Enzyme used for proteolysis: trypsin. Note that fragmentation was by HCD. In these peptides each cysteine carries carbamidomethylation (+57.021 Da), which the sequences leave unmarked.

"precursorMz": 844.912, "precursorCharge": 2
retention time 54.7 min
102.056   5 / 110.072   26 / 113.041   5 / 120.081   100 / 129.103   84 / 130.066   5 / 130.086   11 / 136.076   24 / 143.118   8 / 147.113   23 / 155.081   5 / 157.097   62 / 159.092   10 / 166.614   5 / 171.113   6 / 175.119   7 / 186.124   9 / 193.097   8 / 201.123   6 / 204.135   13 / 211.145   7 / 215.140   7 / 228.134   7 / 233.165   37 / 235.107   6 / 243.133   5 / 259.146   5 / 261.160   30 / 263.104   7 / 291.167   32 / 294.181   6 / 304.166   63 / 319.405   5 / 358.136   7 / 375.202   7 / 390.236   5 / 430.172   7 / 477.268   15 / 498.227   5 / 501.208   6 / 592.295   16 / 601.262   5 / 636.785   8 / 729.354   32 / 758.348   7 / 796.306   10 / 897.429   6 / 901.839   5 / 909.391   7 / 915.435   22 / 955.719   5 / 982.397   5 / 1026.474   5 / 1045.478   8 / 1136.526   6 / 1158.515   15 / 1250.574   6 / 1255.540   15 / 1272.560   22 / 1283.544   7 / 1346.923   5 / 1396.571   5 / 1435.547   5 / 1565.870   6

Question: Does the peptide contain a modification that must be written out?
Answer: Yes, modified as follows: carbamylation on the N-terminus.

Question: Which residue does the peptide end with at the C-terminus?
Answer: Residue: lysine (K).

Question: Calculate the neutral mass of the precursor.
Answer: From (m/z − 1.00728) × 2 we get 1687.809 Da.

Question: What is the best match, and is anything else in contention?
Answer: (carb)-IFINNEWHDSVSGK (99%)

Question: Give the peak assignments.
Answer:
immonium E 102.06
immonium H 110.07
immonium F 120.08
a1 129.10
y1-NH3 130.09
y1 147.11
b1 157.10
immonium W 159.09
y2-H2O 186.12
y2 204.14
int(IN) 228.13
int(FI-CO) 233.17
int(FI) 261.16
y3 291.17
b2 304.17
int(NNE) 358.14
int(FIN) 375.20
y4 390.24
int(NEW) 430.17
y5 477.27
y6 592.30
y11++ 636.79
y7 729.35
y13-NH3++ 758.35
y8-H2O 897.43
y8 915.44
y9-H2O 1026.47
y10 1158.52
y11-NH3 1255.54
y11 1272.56

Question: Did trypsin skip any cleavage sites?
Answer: No missed cleavages.

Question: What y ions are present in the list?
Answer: y1, y2, y3, y4, y5, y6, y7, y8, y10 and y11.

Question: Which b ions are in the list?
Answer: b1 and b2.